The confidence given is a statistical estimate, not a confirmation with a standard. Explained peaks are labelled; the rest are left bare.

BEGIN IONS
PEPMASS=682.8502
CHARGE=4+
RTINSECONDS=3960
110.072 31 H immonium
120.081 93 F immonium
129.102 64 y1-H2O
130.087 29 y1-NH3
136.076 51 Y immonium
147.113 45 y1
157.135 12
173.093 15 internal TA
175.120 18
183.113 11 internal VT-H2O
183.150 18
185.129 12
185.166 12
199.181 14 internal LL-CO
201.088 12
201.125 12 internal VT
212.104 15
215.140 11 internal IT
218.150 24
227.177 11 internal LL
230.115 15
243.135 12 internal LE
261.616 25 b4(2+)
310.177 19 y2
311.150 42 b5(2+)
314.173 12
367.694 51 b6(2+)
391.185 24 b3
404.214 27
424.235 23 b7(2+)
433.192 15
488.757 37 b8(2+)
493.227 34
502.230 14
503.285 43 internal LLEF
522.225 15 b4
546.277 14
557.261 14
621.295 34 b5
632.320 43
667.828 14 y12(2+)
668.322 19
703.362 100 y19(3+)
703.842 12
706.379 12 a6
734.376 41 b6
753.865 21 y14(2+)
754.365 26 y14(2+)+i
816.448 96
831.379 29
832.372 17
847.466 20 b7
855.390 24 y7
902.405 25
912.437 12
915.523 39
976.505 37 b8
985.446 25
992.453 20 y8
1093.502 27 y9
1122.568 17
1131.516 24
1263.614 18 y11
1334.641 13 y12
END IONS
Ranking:
1. RD(-h2o)HMVLLEFVTAAGITHGMDELYK (confidence 85%)
Chemical formula: C122H190N32O35S2
Precursor error: +7.5 ppm
Matched intensity: 64%
Bonds covered: 14 of 23
From protein: Green fluorescent protein (GFP, P42212)
Location: 215-238
Organism: Aequorea victoria
Order taken from the database: R1-H3, F9-V10, T11-A12, G14-I15, G18-L22

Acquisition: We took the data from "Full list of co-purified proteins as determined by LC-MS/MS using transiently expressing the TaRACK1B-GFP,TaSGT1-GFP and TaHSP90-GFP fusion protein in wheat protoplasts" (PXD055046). The biological source of the sample is Triticum aestivum. Sample conditions: material: protoplasts; genotype: transient expression of TaSGT1-GFP; treatment: bait TaSGT1-GFP; time: 16 h after transfection; extract: immunoprecipitation eluate. The protein sample was treated with trypsin for digestion. These are HCD spectra.